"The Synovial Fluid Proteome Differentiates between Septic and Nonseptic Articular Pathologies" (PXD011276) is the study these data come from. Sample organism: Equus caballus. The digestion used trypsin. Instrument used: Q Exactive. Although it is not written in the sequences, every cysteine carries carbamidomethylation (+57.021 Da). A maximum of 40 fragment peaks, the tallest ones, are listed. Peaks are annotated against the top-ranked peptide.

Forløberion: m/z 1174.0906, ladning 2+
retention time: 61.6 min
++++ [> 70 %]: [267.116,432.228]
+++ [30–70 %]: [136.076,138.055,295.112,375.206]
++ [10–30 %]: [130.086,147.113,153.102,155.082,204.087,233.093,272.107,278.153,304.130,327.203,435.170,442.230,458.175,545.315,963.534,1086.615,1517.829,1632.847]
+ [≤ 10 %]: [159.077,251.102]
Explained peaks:
y1 +K: 147.113
y2 +M: 278.153
y3 +P: 375.206
y4 +G: 432.228
y5 +I: 545.315
y9: 963.534
y14: 1517.829
b2 +MY: 295.112
b3 +Y: 458.175
y1-NH3: 130.086
a2: 267.116
int(GP): 155.082
int(SA): 159.077
int(YS-H2O): 233.093
int(YS): 251.102
int(PTK): 327.203
int(DPTK): 442.230
immonium Y: 136.076
Putative IDs: {"MYYSAVDPTKDIFTGLIGPMK": "very high, 99%"}
Formula: C108H167N23O31S2; Calculated mass: 2346.1640 Da; Mass error: +1.1 ppm; Explained intensity: 80%; Bond coverage: 9 of 20; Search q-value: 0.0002; Protein: Ceruloplasmin (CP, F6PQ46); Location: 537-557